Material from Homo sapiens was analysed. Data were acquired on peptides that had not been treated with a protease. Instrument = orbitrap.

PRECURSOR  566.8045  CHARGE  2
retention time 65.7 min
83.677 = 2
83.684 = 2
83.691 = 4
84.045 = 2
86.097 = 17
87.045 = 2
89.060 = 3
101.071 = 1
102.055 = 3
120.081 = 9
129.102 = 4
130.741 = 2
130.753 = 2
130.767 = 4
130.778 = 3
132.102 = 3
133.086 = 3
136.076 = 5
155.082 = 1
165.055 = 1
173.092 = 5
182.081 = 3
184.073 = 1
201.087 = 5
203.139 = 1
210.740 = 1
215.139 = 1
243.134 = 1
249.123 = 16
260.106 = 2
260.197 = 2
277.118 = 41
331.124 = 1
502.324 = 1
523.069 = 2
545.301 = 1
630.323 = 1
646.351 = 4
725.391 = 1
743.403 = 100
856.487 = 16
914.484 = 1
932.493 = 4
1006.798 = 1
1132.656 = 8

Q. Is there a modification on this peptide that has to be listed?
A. No, none to report.

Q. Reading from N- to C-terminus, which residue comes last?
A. That is leucine or isoleucine (L/I).

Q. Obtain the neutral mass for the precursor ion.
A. 1131.594 Da, obtained as 2 × (m/z − 1.00728).

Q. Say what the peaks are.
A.
y7 743.40
b2 277.12
imm. L/I 86.10
a2 249.12
y8 856.49
imm. F 120.08
int EA-CO 173.09
int EA 201.09
y6 646.35
y1 132.10
imm. E 102.06
imm. E-H2O 84.05
y7-H2O 725.39
int EI 243.13
int EI-CO 215.14
y2 203.14
y5 545.30

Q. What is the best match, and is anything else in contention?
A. FEIPTGREAL
Match confidence: 99%

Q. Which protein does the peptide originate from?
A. ABI gene family member 3 (ABI3, Q9P2A4), residues 10 to 19.

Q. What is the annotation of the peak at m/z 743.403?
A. Peak m/z 743.403 -> y7: the last 7 residues (PTGREAL), charge 1+.

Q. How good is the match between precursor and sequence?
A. A theoretical m/z of 566.8035 puts the error at +1.8 ppm.

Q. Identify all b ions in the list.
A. b2.